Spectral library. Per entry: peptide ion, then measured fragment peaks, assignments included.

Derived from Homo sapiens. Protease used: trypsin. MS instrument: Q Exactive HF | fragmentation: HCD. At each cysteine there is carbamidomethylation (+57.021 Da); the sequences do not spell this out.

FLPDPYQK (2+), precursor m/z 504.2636
101.071 32 immonium Q
103.055 16
104.053 29
104.709 16
107.050 14
110.072 136
120.081 999 immonium F
129.102 121 y1-H2O+
129.931 15
130.087 30 y1-NH3+
136.076 63 immonium Y
143.119 17
147.113 62 y1+
155.118 60
172.116 18
175.119 31
185.092 108 internal PD-CO
203.121 16
205.097 23
210.833 15
211.003 28
211.015 67
213.087 178 internal PD
217.137 54
226.914 14
229.119 33
232.533 16
233.129 32 internal PY-CO
233.165 589 a2+
239.151 20
240.098 14
240.134 26
257.160 58 y2-H2O+
258.145 100 y2-NH3+
261.124 87 internal PY
261.159 32 b2+
263.139 102
275.171 134 y2+
276.135 16
278.150 16
292.128 20 internal YQ
299.062 26
300.063 34
310.139 23 internal PDP
374.187 133 y6++
387.949 15
389.182 153 internal PYQ
403.173 17
407.195 16
436.187 19
438.234 60 y3+
445.209 29
473.203 24 internal PDPY
490.228 23
517.277 21 y4-H2O+
518.261 31 y4-NH3+
535.288 681 y4+
540.422 14
601.264 20 internal PDPYQ
650.314 53 y5+
686.248 15
717.374 26
747.367 189 y6+
777.379 18
Assignment confidence: 99%

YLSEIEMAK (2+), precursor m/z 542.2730
101.071 12
102.056 40 immonium E
104.053 34 immonium M
110.072 82
112.088 10
119.050 33
120.081 96
127.087 14
129.103 70 y1-H2O+
130.050 13
130.086 45 y1-NH3+
136.076 999 immonium Y
143.118 30
147.113 77 y1+
150.058 71
155.082 16
159.092 12
169.097 32
171.077 11
173.129 11
175.119 55
187.108 14
189.087 27 internal SE-CO
197.129 12
199.072 14 internal SE-H2O
200.140 32 y2-H2O+
201.124 32 y2-NH3+
203.103 29
212.947 15
215.139 16 internal EI-CO
217.082 73 internal SE
218.150 85 y2+
227.103 11
227.176 13
243.134 66 internal EI
249.160 472 a2+
277.155 51 b2+
288.203 37
312.155 19 internal LSE-H2O
330.166 58 internal LSE
349.190 107 y3+
357.214 11
358.216 30
374.174 14 internal IEM
441.196 29
459.208 89 internal SEIE
460.221 32 y4-H2O+
478.234 60 y4+
572.241 12
584.314 13
587.341 13
590.252 12
591.316 63 y5+
614.325 16
721.363 15
733.397 12
807.393 257 y7+
920.474 38 y8+
Assignment confidence: 99%